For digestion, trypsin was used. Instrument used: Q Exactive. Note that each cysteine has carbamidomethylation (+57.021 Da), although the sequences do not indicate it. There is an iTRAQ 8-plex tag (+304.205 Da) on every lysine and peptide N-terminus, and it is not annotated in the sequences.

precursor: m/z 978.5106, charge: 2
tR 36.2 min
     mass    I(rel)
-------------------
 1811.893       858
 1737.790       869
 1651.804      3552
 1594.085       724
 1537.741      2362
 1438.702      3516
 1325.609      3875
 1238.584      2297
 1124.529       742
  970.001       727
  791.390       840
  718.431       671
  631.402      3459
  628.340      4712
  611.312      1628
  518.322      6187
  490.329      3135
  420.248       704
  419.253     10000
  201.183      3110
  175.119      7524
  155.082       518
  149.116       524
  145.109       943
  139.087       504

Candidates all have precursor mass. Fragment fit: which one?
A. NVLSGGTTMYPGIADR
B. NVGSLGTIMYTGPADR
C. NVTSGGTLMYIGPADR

A: NVLSGGTTMYPGIADR. Match counts for b and y ions: 12 for A, 6 for B and 7 for C.

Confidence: almost certain, 99%
Peaks accounted for:
- int(PG), 155.082
- y1, 175.119
- b1, 419.253
- a2, 490.329
- b2, 518.322
- y6-NH3, 611.312
- y6, 628.340
- b3, 631.402
- b4, 718.431
- y7, 791.390
- p-NH3 2+, 970.001
- y10, 1124.529
- y12, 1238.584
- y13, 1325.609
- y14, 1438.702
- y15, 1537.741